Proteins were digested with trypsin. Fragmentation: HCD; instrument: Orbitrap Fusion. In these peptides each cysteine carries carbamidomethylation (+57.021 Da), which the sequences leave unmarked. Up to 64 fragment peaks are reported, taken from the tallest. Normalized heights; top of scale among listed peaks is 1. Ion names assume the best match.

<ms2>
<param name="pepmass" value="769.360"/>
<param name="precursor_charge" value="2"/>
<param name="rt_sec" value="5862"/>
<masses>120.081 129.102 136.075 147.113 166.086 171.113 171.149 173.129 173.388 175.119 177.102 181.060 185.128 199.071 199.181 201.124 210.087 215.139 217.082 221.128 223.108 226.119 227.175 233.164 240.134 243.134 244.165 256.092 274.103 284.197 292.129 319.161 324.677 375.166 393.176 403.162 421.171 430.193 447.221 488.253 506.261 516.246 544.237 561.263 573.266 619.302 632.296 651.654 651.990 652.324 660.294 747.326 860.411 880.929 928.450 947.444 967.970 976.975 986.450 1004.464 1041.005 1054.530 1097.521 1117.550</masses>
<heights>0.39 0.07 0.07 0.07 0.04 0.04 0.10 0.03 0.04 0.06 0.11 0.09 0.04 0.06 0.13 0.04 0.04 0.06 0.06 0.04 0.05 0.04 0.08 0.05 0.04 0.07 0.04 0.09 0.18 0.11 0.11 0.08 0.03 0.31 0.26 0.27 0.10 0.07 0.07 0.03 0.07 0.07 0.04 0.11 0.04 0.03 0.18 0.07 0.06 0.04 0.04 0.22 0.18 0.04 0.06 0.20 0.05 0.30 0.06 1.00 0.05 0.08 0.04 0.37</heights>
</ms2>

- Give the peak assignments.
  147.113 -> y1 | 319.161 -> y3 | 447.221 -> y4 | 561.263 -> y5 | 632.296 -> y6 | 747.326 -> y7 | 860.411 -> y8 | 947.444 -> y9 | 1004.464 -> y10 | 1117.550 -> y11 | 217.082 -> b2 | 274.103 -> b3 | 421.171 -> b4 | 129.102 -> y1-H2O | 430.193 -> y4-NH3 | 544.237 -> y5-NH3 | 986.450 -> y10-H2O | 652.324 -> y13-H2O(2+) | 199.071 -> b2-H2O | 256.092 -> b3-H2O | 403.162 -> b4-H2O | 516.246 -> b5-H2O | 573.266 -> b6-H2O | 660.294 -> b7-H2O | 393.176 -> a4 | 171.113 -> int. LG | 173.129 -> int. SL-CO | 201.124 -> int. SL | 292.129 -> int. SGF | 120.081 -> F immonium

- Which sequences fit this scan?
  ESGFLGSLDANQGDK
Match confidence: 0.99
Could also be: none in contention

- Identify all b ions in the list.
  b2, b3 and b4.